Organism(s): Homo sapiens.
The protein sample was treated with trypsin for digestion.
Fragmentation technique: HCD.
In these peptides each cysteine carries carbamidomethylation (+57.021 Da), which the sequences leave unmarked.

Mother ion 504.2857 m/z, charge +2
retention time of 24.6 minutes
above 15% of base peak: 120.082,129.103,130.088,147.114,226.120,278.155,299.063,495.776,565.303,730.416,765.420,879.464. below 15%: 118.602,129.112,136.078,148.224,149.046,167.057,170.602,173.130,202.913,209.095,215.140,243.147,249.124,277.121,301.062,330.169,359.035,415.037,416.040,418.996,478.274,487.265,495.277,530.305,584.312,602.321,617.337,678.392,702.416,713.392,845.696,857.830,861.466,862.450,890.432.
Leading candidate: KNSLSSIMK
Assignment confidence: 99%
Calculated mass: 1006.5481 Da
Intensity explained: 72%
From protein: Tigger transposable element-derived protein 4 (TIGD4, Q8IY51)
Position in protein: 50-58
Taxon: Homo sapiens
Interpreted peaks:
129.10 → y1-H2O
879.46 → y8
765.42 → y7
147.11 → y1
278.16 → y2
495.78 → parent-NH3^2
130.09 → y1-NH3
730.42 → b7
565.30 → y5
226.12 → b2-NH3
862.45 → y8-NH3
861.47 → b8
478.27 → y4
713.39 → b7-NH3
617.34 → b6
702.42 → a7
495.28 → parent-H2O^2
530.31 → b5
678.39 → y6
243.15 → b2